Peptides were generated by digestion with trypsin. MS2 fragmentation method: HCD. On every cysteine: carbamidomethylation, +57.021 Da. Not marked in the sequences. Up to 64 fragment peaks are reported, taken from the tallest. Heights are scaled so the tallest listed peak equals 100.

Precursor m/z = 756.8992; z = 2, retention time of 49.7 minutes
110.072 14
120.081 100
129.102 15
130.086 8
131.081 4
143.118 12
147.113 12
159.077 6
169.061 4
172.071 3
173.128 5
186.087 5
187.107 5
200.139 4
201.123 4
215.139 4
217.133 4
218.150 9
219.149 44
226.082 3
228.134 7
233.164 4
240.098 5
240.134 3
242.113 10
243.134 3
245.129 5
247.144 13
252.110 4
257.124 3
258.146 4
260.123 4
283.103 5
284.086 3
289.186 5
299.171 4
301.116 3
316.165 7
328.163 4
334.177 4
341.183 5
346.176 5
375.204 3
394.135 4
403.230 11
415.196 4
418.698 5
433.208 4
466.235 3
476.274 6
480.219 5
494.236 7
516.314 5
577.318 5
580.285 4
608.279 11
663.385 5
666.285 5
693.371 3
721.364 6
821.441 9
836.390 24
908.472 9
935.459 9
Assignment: FVSATVSPFTSLEK, 99%
Calculated monoisotopic mass: 1511.7872 Da; Bonds covered: 7 of 13; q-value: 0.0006
Fragment matches: F immonium (120.081), y1-H2O (129.102), y1-NH3 (130.086), internal SA-CO (131.081), y1 (147.113), internal SA (159.077), internal TV-CO (173.128), internal VS (187.107), internal TV (201.123), internal LE-CO (215.139), internal PF-CO (217.133), a2 (219.149), internal SAT-H2O (242.113), internal LE (243.134), internal PF (245.129), b2 (247.144), y2-H2O (258.146), internal SAT (260.123), b3-H2O (316.165), internal PFT-H2O (328.163), b3 (334.177), internal PFT (346.176), internal SPFT (433.208), y4 (476.274), y5 (577.318), y7 (821.441), y8 (908.472)